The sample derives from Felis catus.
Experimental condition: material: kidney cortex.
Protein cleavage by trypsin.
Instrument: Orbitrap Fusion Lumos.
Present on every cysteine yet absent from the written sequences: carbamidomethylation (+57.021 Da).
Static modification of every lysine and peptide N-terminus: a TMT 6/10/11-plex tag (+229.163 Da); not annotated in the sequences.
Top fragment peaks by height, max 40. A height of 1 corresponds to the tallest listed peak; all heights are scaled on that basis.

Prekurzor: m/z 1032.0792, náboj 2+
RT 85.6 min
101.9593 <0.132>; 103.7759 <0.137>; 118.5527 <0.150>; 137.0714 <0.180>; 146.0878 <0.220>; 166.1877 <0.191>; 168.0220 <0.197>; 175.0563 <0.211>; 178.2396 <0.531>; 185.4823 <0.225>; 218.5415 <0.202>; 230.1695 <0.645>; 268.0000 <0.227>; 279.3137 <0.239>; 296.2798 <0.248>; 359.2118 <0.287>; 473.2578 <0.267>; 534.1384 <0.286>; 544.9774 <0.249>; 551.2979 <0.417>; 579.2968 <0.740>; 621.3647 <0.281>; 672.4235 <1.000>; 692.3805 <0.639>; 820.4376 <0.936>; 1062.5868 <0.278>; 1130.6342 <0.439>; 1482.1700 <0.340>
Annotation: intact tag 230.17, b1 359.21, a3 551.30, b3 579.30, y4 672.42, b4 692.38, b5 820.44, y9 1130.63
Peptide matches:
* EGYLQIGATTQPAQK (0.90)
PTMs: only the fixed ones | Molecular formula: C86[13C]8H153N21[15N]2O28 | Matched intensity: 52% | Bond coverage: 6 of 14 | Measured neutral mass: 2062.144 Da